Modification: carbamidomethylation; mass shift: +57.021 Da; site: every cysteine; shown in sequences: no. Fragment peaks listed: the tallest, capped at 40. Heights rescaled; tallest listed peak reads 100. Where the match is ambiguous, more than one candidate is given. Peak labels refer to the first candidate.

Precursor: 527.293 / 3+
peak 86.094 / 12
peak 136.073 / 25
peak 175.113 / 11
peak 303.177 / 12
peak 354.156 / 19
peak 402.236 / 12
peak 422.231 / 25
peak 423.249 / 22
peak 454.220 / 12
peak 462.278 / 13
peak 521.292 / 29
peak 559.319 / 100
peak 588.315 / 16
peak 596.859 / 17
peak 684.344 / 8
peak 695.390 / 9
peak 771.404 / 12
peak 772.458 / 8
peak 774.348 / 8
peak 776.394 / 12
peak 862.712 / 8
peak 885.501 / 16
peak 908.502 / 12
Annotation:
| m/z | ion |
|---|---|
| 559.319 | y(5) |
| 521.292 | precursor-H2O 3+ |
| 136.073 | Imm-Y |
| 596.859 | y(11) 2+ |
| 885.501 | y(8) |
| 86.094 | Imm-L/I |
| 908.502 | b(8) |
| 695.390 | b(6) |
Proposed sequence: [-17.0265]-QIYPPINVLPSLSR
Estimated confidence: 0.90
Competing matches: none close
Mods: cyclisation to pyroglutamate on the N-terminus
Theoretical neutral mass: 1578.8770 Da
Bonds covered: 4 of 13
Measured neutral mass: 1578.857 Da
Order taken from the database: Q1-Y3, P4-I6, N7-V8, P10-R14

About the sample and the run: Species of origin: Homo sapiens. Proteolysis was carried out with trypsin. Data were collected on TripleTOF 5600.